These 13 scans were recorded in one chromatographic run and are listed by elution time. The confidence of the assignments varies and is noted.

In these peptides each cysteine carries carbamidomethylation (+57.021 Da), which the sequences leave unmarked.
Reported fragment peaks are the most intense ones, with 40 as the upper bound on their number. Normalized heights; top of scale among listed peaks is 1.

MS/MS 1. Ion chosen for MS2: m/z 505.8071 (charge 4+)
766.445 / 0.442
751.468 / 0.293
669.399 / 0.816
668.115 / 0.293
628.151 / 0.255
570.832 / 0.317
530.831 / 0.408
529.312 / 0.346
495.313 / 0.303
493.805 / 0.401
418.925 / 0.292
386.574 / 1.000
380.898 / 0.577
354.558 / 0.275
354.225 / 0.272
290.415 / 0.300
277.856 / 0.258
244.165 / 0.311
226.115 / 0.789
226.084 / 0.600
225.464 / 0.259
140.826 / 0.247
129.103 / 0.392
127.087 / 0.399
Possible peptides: {"KPVLK(carb)KPEPPPPPAKEPK": "very low, 15%", "KPVLKK(carb)PEPPPPPAKEPK": "very low, 15%", "K(carb)PVLKKPEPPPPPAKEPK": "very low, 10%"}
Ion assignments under the best match: y1-H2O = 129.10 | y2 = 244.17 | b9 3+ = 354.23 | b9 3+ isotope = 354.56 | b10 3+ = 386.57 | b11 3+ = 418.93 | y10 2+ = 529.31 | b9 2+ = 530.83 | b10-NH3 2+ = 570.83 | y6 = 669.40 | y7 = 766.45

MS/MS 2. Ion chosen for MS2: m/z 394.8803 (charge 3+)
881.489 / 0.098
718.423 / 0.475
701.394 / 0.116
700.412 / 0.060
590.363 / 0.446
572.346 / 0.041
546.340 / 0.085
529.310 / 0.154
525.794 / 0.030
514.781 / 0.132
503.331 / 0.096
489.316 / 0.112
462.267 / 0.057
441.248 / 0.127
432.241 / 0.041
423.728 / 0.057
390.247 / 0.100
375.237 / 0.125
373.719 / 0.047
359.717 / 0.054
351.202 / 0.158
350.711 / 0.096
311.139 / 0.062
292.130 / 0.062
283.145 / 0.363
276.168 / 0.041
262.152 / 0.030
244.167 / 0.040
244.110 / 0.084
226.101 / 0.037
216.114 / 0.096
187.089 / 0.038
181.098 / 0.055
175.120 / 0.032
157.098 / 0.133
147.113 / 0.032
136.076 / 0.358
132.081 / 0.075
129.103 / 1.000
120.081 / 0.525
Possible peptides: {"MPEMHIKAPK picked at isotope +1": "low, 40%"}
Ion assignments: y1-H2O = 129.10 | y1 = 147.11 | y2 = 244.17 | y9 2+ = 525.79

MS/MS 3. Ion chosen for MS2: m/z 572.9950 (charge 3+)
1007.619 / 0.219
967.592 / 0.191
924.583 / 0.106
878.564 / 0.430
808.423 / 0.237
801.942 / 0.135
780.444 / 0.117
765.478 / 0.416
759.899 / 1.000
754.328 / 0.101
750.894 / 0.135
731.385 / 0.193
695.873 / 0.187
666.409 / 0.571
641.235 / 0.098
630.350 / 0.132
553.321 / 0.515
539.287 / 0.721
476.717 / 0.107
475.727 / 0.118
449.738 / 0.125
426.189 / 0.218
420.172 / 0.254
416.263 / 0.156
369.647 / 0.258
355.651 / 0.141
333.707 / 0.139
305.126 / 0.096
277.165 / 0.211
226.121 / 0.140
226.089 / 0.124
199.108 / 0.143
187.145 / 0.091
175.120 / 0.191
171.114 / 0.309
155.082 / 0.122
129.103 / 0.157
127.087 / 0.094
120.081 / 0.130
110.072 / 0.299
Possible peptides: {"TPGAMDHKLVLHQLR picked at isotope +1": "high, 90%"}
Modifications: none
Ion assignments: imm. H = 110.07 | internal-PG-CO = 127.09 | internal-PG = 155.08 | a2 = 171.11 | y1 = 175.12 | b2 = 199.11 | internal-PGA = 226.12 | y4 2+ = 277.17 | y5 2+ = 333.71 | b7 2+ = 355.65 | y3 = 416.26 | y4 = 553.32 | y5 = 666.41 | y6 = 765.48 | y7 = 878.56

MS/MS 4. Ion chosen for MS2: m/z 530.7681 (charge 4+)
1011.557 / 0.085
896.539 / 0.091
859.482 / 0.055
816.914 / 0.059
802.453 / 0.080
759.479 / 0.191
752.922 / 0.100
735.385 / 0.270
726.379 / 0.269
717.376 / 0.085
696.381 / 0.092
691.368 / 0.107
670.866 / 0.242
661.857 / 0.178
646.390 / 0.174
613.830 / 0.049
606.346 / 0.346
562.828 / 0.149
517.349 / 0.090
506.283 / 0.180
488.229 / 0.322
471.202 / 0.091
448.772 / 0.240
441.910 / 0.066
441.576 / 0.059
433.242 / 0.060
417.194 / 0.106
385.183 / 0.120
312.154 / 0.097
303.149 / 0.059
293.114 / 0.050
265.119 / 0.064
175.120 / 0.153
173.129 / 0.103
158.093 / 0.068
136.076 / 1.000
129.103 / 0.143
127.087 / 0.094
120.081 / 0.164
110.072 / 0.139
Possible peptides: {"MK(carb)NAYEESLDHLETLKR": "low, 45%", "(carb)-MKNAYEESLDHLETLKR": "low, 45%"}
Ion assignments under the best match: imm. H = 110.07 | imm. Y = 136.08 | y1-NH3 = 158.09 | y1 = 175.12 | internal-YE-CO = 265.12 | internal-YE = 293.11 | b2 = 303.15 | b3 = 417.19 | y7 2+ = 448.77 | b4-NH3 = 471.20 | b4 = 488.23 | y8 2+ = 506.28 | y4 = 517.35 | y9 2+ = 562.83 | y10 2+ = 606.35 | y5 = 646.39 | y11-H2O 2+ = 661.86 | y11 2+ = 670.87 | y12-H2O 2+ = 726.38 | y12 2+ = 735.39 | y6 = 759.48 | y13 2+ = 816.91 | y7 = 896.54 | y8 = 1011.56

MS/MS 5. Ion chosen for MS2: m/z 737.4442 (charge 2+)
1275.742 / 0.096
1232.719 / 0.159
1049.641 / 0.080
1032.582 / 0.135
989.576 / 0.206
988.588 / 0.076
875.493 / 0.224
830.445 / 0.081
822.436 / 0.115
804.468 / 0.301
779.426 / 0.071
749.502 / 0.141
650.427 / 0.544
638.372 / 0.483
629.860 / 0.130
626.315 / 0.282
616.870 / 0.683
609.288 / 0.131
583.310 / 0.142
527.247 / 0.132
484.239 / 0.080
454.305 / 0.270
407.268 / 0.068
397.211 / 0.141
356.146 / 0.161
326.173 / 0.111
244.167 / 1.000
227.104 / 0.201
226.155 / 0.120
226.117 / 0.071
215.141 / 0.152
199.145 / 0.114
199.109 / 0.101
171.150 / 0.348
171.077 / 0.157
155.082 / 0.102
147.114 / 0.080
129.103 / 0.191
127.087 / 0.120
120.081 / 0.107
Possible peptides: {"VVPEEK(carb)VPVPIPK": "high, 90%"}
Modifications: carbamylation on K6
Ion assignments: y1-H2O = 129.10 | y1 = 147.11 | a2 = 171.15 | internal-PE-CO = 199.11 | b2 = 199.15 | y2-H2O = 226.16 | internal-PE = 227.10 | y2 = 244.17 | internal-VPE = 326.17 | internal-PEE = 356.15 | internal-PVPI = 407.27 | y4 = 454.31 | internal-PEEK(carb) = 527.25 | internal-PEEK(carb)V = 626.32 | y11-NH3 2+ = 629.86 | y11 2+ = 638.37 | y6 = 650.43 | y7 = 749.50 | y9 = 1049.64 | y11 = 1275.74

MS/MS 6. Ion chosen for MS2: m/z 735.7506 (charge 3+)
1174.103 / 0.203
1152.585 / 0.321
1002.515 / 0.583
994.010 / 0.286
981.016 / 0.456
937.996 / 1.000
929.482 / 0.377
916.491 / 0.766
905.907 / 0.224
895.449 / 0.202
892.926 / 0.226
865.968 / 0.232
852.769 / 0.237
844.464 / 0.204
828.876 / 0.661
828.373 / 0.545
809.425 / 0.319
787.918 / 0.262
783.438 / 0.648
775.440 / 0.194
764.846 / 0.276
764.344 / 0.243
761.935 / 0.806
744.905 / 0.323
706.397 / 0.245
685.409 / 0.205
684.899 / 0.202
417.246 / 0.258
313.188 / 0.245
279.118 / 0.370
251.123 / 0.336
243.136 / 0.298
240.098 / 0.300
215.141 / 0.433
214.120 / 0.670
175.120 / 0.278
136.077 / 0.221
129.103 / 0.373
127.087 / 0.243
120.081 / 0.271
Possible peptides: {"VNVLDVPGPPK(carb)DLKVSDITR": "very low, 30%"}
Ion assignments: y1 = 175.12 | b2 = 214.12 | b3 = 313.19 | y12 2+ = 706.40 | y14 2+ = 783.44

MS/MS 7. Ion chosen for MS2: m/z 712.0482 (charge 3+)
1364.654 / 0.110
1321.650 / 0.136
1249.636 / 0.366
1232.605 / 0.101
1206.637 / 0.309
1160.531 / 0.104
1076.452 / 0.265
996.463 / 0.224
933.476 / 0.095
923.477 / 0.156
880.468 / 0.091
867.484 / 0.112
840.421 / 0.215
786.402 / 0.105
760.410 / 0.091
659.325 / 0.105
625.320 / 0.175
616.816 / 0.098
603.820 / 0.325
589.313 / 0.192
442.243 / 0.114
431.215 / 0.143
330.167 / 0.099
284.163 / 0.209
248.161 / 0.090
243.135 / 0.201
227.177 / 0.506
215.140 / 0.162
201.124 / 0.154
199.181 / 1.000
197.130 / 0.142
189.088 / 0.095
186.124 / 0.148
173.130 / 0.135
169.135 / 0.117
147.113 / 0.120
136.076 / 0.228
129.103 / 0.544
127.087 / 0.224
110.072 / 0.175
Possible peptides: {"LLTSLELDPTQYK(carb)FGHTK": "high, 90%"}
Modifications: carbamylation on K13
Ion assignments: imm. H = 110.07 | y1-H2O = 129.10 | imm. Y = 136.08 | y1 = 147.11 | internal-SL-CO = 173.13 | internal-TS = 189.09 | internal-LT-H2O = 197.13 | a2 = 199.18 | internal-SL = 201.12 | internal-LT = 215.14 | b2 = 227.18 | internal-LE = 243.14 | y2 = 248.16 | internal-SLE = 330.17 | internal-TSLE = 431.22 | y4 = 442.24 | y5 = 589.31 | y10-NH3 2+ = 616.82 | y10 2+ = 625.32 | y6 = 760.41 | b8-H2O = 867.48 | y7 = 923.48 | y10-NH3 = 1232.61 | y10 = 1249.64 | y11 = 1364.65

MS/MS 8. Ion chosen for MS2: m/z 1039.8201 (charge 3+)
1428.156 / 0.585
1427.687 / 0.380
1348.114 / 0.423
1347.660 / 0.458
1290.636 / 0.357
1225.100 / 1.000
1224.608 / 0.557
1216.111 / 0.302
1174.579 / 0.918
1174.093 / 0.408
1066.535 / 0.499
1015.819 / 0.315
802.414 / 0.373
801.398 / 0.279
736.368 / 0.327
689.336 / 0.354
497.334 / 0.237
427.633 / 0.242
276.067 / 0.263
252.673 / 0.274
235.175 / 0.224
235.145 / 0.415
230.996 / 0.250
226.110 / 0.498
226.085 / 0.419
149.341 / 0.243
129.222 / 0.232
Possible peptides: {"VYCDMTTDN(deam)GGWLLIQNRQDGSVNFGR": "moderate, 75%"}
Ion assignments: a2 = 235.15 | internal-CD = 276.07 | y12 2+ = 689.34 | y7 = 736.37 | y14 2+ = 802.41 | y19 2+ = 1066.54 | y21 2+ = 1174.58 | y22-H2O 2+ = 1216.11 | y22 2+ = 1225.10 | y23 2+ = 1290.64 | y24 2+ = 1348.11 | y25 2+ = 1428.16

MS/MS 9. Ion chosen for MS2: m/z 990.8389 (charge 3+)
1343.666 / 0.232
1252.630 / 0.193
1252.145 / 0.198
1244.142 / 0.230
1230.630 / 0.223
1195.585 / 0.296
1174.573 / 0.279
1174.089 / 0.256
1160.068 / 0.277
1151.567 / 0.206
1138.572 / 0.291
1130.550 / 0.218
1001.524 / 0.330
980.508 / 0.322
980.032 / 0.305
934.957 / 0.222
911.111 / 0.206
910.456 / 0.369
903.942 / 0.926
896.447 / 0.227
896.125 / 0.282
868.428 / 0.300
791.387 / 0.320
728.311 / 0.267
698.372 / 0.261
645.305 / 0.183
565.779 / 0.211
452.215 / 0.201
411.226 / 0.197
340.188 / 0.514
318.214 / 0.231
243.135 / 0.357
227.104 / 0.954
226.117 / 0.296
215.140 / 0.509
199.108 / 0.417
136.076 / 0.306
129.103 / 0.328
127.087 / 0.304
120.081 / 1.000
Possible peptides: no reliable match

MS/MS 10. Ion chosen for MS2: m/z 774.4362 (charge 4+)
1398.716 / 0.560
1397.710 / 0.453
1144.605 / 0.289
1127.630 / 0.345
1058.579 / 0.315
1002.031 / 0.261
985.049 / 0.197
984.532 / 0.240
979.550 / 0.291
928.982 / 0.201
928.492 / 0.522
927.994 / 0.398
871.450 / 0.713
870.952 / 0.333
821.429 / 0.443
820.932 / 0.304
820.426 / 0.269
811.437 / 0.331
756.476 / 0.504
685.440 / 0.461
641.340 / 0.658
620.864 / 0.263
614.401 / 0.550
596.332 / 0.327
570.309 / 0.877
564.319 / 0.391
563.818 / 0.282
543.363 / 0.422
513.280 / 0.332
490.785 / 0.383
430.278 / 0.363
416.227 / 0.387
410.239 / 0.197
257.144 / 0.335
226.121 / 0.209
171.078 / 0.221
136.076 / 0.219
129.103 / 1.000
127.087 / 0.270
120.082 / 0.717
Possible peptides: {"VDQKVPQIAFIITGGKPEDDGQAAALALAR picked at isotope +2": "high, 85%"}
Modifications: none
Ion assignments: imm. F = 120.08 | internal-PQIA = 410.24 | y4 = 430.28 | y5 = 543.36 | b10 2+ = 563.82 | b10 2+ isotope = 564.32 | y6 = 614.40 | y7 = 685.44 | y8 = 756.48 | y17 2+ = 820.43 | y17 2+ isotope = 820.93 | y17 2+ 2nd isotope = 821.43 | y18 2+ = 870.95 | y18 2+ isotope = 871.45 | y14 = 1397.71 | y14 isotope = 1398.72

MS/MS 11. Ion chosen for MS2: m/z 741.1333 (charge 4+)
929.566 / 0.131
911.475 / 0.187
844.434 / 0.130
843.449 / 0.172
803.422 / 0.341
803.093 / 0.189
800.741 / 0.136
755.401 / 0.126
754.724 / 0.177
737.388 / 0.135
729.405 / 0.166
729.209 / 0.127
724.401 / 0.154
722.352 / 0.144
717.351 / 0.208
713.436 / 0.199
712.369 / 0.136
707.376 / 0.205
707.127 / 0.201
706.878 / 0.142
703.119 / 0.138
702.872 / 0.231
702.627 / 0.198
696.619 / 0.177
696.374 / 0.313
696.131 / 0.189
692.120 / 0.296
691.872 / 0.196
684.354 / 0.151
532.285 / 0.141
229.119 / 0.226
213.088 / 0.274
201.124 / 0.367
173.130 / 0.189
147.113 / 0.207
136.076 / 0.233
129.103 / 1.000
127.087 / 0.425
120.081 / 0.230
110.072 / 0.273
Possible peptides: {"VEPDLPARGQEVIISLFQNHPETQDK picked at isotope +1": "low, 40%", "VEPDLPARGQ(deam)EVIISLFQNHPETQDK": "very low, 15%", "VEPDLPARGQEVIISLFQN(deam)HPETQDK": "very low, 10%", "VEPDLPARGQEVIISLFQ(deam)NHPETQDK": "very low, 5%"}
Ion assignments under the best match: imm. H = 110.07 | imm. F = 120.08 | y1-H2O = 129.10 | y1 = 147.11 | a2 = 201.12 | b2 = 229.12 | b10 2+ = 532.29 | b13 2+ = 702.87 | y6 = 717.35 | y12 2+ = 722.35 | y21 3+ = 803.09 | y21 3+ isotope = 803.42 | y24 3+ = 911.48

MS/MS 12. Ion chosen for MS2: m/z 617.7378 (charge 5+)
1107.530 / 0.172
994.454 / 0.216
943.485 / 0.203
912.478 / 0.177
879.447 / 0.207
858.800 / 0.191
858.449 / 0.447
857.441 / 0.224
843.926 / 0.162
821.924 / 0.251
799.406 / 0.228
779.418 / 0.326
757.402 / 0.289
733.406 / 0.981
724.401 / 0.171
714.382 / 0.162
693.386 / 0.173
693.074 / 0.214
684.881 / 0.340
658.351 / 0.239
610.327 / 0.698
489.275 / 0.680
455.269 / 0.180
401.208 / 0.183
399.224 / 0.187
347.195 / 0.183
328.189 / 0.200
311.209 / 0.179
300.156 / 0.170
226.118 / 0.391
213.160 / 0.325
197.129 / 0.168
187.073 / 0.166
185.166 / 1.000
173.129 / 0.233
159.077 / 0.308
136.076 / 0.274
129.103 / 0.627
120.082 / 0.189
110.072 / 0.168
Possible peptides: {"VIDALTQAVHNLDDIPGALSKLSDLHAEK picked at isotope +1": "high, 85%"}
Modifications: none
Ion assignments: imm. H = 110.07 | y1-H2O = 129.10 | internal-DA-CO = 159.08 | a2 = 185.17 | internal-DA = 187.07 | b2 = 213.16 | internal-PGA = 226.12 | internal-IDA = 300.16 | b3 = 328.19 | y3 = 347.20 | b4 = 399.22 | internal-DALT = 401.21 | y14 3+ = 489.28 | y13 2+ = 684.88 | b7-NH3 = 724.40 | y14 2+ = 733.41 | y7 = 799.41 | b16 2+ = 858.45 | y8 = 912.48

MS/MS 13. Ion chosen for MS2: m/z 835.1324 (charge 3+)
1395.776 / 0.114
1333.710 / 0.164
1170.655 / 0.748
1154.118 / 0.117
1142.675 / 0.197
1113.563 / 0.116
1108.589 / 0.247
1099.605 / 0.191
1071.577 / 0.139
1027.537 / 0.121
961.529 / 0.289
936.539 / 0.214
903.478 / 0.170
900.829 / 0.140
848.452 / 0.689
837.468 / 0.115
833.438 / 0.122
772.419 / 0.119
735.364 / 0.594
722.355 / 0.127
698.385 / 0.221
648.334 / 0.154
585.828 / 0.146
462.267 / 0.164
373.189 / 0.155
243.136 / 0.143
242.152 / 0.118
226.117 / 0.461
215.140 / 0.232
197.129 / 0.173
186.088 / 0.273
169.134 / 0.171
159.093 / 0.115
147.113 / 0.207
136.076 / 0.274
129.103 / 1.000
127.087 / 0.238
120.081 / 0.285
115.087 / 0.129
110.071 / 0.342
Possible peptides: {"PVELERIVYAPQFILSADSLSR": "very high, 99%"}
Modifications: none | Cleavage: one end was not made by the enzyme
Ion assignments: imm. F = 120.08 | imm. Y = 136.08 | a2 = 169.13 | b2 = 197.13 | internal-PQ = 226.12 | internal-PQF = 373.19 | y4 = 462.27 | b10 2+ = 585.83 | y6 = 648.33 | b12 2+ = 698.39 | y7 = 735.36 | b7 = 837.47 | y8 = 848.45 | b8 = 936.54 | y9 = 961.53 | b9 = 1099.61 | y10 = 1108.59 | y20 2+ = 1154.12 | b10 = 1170.66 | y12 = 1333.71 | b12 = 1395.78

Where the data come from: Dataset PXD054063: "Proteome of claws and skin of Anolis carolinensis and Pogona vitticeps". Species listed for the study: Anolis carolinensis and Pogona vitticeps. The study tests whether genes linked to claws (hair keratin homologs and epidermal differentiation complex genes EDYM1 and EDCCs) are expressed as proteins in lizard claws. Claws or claw-bearing toes and skin of the green anole and bearded dragon were compared by shotgun proteomics. Recorded for this sample: material: back skin. The sample was digested using trypsin. These are HCD spectra acquired on Orbitrap Exploris 480.